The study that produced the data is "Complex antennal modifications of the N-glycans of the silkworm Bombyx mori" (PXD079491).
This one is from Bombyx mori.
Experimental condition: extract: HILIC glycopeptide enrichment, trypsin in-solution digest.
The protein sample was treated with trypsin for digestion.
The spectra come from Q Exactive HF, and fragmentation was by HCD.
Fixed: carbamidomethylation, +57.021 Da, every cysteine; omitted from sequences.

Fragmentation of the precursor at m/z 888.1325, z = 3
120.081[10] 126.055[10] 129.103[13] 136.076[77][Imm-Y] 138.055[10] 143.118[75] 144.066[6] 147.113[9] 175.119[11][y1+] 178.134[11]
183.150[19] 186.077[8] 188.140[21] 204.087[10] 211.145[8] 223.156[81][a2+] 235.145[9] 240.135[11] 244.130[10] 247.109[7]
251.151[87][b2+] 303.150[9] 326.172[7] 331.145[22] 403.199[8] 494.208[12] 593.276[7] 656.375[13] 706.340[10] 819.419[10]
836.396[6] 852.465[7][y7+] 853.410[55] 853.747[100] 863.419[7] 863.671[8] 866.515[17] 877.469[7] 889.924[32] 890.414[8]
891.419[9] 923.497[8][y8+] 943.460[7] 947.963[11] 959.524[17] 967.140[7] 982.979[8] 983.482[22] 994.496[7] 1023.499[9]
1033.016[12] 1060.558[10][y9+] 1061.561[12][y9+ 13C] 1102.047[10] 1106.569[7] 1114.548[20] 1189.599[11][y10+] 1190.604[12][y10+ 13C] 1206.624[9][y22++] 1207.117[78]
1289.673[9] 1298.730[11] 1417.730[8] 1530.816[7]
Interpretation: HLPITDAADAQLQVEHAYVNTVTR [probable]
Chemical formula: C116H184N34O38
Mass error: +9.2 ppm
Cleavages seen: 6 of 23
Source protein: Fatty acid synthase (A0A8R2R2F9)
Protein positions: 1405-1428
Protein's organism: Bombyx mori
Residues the ladder does not order: H1-L2, P3-V14, Y18-T23